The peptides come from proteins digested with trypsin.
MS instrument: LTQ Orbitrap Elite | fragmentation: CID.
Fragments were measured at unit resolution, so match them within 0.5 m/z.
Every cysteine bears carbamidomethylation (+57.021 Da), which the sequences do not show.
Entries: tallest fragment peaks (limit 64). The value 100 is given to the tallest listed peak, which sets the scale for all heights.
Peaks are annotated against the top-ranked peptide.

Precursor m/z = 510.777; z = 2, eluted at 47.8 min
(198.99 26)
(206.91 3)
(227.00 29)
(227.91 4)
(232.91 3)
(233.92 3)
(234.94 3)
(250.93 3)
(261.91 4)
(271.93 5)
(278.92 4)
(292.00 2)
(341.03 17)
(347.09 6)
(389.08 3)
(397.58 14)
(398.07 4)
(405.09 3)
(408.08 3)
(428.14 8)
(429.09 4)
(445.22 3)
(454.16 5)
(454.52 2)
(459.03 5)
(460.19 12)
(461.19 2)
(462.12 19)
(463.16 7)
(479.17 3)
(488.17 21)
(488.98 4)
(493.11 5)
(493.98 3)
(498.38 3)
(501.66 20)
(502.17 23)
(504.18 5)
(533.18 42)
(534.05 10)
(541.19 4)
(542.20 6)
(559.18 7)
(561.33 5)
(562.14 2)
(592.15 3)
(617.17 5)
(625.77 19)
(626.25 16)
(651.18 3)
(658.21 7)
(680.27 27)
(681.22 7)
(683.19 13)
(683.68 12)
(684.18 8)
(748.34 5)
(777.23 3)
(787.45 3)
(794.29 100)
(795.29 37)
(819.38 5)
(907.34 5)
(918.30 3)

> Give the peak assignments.
347.09,y3 +TAR
462.12,y4 +D
533.18,y5 +A
680.27,y6 +F
794.29,y7 +N
397.58,y7 2+
907.34,y8 +L
454.16,y8 2+
227.00,b2 +LL
341.03,b3 +N
488.17,b4 +F
559.18,b5 +A
777.23,y7-NH3
541.19,b5-H2O
542.20,b5-NH3
198.99,a2
460.19,a4
501.66,precursor-H2O 2+
463.16,y4 M+1
488.98,b4 M+1
534.05,y5 M+1
681.22,y6 M+1
795.29,y7 M+1

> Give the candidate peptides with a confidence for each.
1) LLNFADTAR (confidence 99%)